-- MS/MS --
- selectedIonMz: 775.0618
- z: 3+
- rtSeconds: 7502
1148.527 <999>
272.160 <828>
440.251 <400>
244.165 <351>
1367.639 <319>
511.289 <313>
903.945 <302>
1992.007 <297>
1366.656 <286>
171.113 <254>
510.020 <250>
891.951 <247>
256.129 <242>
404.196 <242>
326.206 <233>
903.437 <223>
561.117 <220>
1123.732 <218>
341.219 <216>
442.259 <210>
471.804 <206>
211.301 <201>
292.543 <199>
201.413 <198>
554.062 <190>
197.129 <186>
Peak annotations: {"int GI": 171.113, "int VP": 197.129, "y2": 244.165, "int PTG": 256.129, "b3": 272.160, "y3": 404.196, "int PTGLA": 440.251, "int PTGLAA": 511.289, "b17++": 891.951, "y16++": 903.437, "y16++ isotope": 903.945, "y9": 1148.527, "y11": 1366.656}
Best candidate: TGIFVPTGLAAFPHELMHC(+57.02)PK
Estimated probability: 0.90
Modifications: carbamidomethylation on C19
Calculated mass: 2322.1653 Da
Share of listed intensity explained: 62%
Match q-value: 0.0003
Protein: Epoxide hydrolase 1 (LOC115596303, A0A671YVR0)
Residues: 538-558
Species: Sparus aurata
Observed mass: 2322.164 Da
Residues the ladder does not order: T1-I3, F4-V5, P6-A10, A11-F12, P13-M17, P20-K21

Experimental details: Species of origin: Sparus aurata. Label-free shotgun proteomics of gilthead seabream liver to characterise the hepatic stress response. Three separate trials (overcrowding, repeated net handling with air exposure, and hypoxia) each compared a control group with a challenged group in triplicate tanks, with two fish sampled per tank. Conditions of this sample: material: liver; trial: net handling; time: 45 days. Proteins were cut into peptides with trypsin. MS instrument: Q Exactive.